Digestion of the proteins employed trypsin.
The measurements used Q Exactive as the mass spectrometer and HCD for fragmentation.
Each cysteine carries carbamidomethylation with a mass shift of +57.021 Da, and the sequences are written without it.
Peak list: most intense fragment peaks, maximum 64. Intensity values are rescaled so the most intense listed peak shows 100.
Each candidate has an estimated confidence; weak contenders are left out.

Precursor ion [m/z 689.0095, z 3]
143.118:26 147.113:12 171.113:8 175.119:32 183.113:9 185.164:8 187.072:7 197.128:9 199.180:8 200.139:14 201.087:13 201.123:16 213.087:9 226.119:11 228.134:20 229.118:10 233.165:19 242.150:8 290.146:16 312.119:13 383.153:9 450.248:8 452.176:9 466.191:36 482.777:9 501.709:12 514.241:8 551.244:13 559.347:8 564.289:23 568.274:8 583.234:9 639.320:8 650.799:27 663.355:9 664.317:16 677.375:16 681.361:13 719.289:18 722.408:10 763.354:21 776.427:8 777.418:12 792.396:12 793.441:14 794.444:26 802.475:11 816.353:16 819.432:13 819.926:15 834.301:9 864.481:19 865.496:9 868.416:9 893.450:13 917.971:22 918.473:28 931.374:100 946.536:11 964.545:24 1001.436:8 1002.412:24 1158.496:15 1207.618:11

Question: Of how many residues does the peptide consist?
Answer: Residues: 20.

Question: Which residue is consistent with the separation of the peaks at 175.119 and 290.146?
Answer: The difference is 115.027, which corresponds to aspartate (D), residue mass 115.027.

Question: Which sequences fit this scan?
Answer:
  QPGDAVLLLGVAPDEQGDDR, probability 0.99

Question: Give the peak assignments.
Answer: {"internal AV-CO": 143.118, "internal AV": 171.113, "y1": 175.119, "internal DA": 187.072, "internal PD": 213.087, "b2": 226.119, "internal GVA": 228.134, "y2": 290.146, "b5-NH3": 452.176, "y8++": 466.191, "y9++": 501.709, "y10++": 551.244, "b6": 568.274, "b7": 681.361, "y6": 719.289, "b8-H2O": 776.427, "b8-NH3": 777.418, "b8": 794.444, "y8": 931.374, "b10-H2O": 946.536, "b10": 964.545, "y9": 1002.412, "y11": 1158.496}